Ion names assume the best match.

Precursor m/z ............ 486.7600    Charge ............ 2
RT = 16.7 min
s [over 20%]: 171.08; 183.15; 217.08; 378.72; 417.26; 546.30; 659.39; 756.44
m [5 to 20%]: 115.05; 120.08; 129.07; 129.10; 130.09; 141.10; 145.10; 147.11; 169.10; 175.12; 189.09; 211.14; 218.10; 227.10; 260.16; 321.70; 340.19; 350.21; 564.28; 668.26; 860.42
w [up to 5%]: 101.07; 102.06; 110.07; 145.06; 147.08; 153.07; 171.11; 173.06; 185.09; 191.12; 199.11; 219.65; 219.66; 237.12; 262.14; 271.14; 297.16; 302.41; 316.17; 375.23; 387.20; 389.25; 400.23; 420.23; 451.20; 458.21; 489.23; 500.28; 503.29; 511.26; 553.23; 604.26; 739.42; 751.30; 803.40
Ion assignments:
| m/z | ion |
|---|---|
| 175.12 | y1 |
| 417.26 | y2 |
| 546.30 | y3 |
| 659.39 | y4 |
| 756.44 | y5 |
| 378.72 | y5++ |
| 217.08 | b2 |
| 400.23 | y2-NH3 |
| 739.42 | y5-NH3 |
| 189.09 | a2 |
| 183.15 | internal PL-CO |
| 211.14 | internal PL |
| 340.19 | internal PLE |
| 102.06 | Imm-E |
Rank 1: TDPLEK[GG]R [secure]
Elemental formula: C40H69N13O15
Monoisotopic mass: 971.5036 Da
Bonds covered: 5 of 6
Organism: Homo sapiens
Observed mass: 971.505 Da
Residues the ladder does not order: T1-D2

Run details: This one is from Homo sapiens. Sample details: strain: U2OS; material: cells; treatment: MG132 (proteasome inhibitor); dose: 10 µM; time: 4 h; medium: DMEM with 10% fetal bovine serum; extract: diGly (K-ε-GG) antibody enrichment; fraction: pool P1. Cleaved with trypsin. Tandem mass spectra were obtained on Q Exactive by means of HCD fragmentation.